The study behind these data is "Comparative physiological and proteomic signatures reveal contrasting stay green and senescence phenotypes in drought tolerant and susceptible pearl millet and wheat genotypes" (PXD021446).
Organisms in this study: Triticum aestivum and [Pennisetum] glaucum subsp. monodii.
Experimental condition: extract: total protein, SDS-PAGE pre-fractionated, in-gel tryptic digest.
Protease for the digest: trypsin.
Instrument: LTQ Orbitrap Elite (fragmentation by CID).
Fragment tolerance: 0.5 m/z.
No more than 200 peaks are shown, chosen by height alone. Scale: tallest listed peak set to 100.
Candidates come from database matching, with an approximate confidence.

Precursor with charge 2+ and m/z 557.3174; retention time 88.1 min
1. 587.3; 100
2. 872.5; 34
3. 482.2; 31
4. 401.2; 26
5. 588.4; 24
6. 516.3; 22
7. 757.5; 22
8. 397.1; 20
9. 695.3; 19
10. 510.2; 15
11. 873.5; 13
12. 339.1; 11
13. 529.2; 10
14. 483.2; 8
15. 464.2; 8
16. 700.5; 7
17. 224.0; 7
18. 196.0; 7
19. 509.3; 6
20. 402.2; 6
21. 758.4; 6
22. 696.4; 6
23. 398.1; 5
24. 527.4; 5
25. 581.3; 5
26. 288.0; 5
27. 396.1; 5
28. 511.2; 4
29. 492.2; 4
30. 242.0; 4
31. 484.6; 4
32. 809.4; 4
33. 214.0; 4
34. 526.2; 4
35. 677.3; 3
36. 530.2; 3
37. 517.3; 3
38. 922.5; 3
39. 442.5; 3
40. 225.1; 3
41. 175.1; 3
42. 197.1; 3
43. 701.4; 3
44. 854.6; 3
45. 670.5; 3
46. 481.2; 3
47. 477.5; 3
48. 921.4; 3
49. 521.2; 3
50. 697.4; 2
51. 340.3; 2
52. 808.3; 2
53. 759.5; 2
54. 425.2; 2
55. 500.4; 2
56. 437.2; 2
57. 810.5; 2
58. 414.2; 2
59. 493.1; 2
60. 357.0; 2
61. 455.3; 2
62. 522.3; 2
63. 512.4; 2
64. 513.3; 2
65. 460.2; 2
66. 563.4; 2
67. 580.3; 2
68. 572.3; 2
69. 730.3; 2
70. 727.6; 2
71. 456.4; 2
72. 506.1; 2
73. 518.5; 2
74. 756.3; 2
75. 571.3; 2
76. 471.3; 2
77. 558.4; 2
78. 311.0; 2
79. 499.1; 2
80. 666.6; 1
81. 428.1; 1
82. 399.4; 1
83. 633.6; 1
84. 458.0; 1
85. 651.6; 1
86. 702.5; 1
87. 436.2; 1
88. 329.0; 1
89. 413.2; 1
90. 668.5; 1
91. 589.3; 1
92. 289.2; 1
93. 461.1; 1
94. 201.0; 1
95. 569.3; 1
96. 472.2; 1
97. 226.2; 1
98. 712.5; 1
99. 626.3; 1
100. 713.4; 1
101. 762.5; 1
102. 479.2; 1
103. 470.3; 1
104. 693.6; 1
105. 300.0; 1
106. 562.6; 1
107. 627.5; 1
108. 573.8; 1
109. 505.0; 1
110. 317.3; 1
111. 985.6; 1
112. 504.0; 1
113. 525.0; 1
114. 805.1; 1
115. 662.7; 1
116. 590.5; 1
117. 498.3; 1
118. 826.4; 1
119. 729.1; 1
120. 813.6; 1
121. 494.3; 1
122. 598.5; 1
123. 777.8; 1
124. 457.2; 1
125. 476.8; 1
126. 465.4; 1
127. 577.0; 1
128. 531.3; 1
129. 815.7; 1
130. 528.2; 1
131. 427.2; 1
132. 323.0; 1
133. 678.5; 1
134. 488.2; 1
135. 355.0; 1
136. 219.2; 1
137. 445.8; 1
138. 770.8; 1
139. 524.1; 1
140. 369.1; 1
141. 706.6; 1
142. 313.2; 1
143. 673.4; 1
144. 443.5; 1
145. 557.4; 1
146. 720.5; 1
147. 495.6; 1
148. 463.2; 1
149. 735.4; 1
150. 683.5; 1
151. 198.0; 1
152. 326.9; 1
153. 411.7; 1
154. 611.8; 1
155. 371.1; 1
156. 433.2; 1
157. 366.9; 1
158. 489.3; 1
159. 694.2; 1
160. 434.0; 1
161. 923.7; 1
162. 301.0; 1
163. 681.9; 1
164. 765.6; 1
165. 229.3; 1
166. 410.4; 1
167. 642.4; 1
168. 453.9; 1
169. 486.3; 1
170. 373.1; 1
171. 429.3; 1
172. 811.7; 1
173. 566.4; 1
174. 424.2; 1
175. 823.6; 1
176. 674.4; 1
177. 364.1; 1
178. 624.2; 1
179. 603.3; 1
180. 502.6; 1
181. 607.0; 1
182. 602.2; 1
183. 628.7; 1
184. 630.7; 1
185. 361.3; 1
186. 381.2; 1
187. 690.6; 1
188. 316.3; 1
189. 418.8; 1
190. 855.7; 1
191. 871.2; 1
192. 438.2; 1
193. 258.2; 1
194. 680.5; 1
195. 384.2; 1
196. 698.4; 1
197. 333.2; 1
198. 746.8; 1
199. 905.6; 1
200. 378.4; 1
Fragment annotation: 175.1 y1; 401.2 y3; 516.3 y4; 587.3 y5; 700.5 y6; 757.5 y7; 872.5 y8; 414.2 b4; 527.4 b5; 854.6 y8-H2O; 339.1 b3-H2O; 396.1 b4-H2O; 397.1 b4-NH3; 509.3 b5-H2O; 510.2 b5-NH3; 581.3 b6-NH3; 695.3 b7-H2O; 809.4 b8-NH3; 922.5 b9-NH3; 398.1 b4-NH3 isotope; 402.2 y3 isotope; 511.2 b5-NH3 isotope; 517.3 y4 isotope; 588.4 y5 isotope; 701.4 y6 isotope; 758.4 y7 isotope; 810.5 b8-NH3 isotope; 855.7 y8-H2O isotope; 873.5 y8 isotope
Leading candidate: QLN(+0.98)GIADLIR, probability 0.98
Modifications: deamidation on N3
Mass error: +1.1 ppm
Bonds covered: 7 of 9
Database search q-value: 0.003
Order not shown by the fragments: Q1-L2